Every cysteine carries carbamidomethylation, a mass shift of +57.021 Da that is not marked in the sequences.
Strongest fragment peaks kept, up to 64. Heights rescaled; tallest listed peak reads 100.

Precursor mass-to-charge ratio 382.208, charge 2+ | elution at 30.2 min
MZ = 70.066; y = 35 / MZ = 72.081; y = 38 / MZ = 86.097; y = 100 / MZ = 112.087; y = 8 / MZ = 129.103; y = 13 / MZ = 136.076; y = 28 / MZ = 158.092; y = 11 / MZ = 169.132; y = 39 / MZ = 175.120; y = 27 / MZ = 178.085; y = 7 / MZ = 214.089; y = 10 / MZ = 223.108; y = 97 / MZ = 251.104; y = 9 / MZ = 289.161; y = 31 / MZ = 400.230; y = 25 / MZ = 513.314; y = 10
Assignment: SYLPAGR
Confidence: 0.95
Theoretical neutral mass: 762.4024 Da
Bonds covered: 3 of 6
Precursor neutral mass: 762.401 Da
Order not shown by the fragments: S1-Y2, P4-G6
Ions assigned: 175.120 = y1, 400.230 = y4, 513.314 = y5, 251.104 = b2, 158.092 = y1-NH3, 223.108 = a2, 70.066 = Imm-P, 86.097 = Imm-L/I, 112.087 = Imm-R-NH3, 136.076 = Imm-Y

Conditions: The origin of the sample is Microbacterium sp. LEw-1055. The sample: strain: Viu22. The protein sample was treated with trypsin for digestion. Mass spectrometer: Q Exactive HF.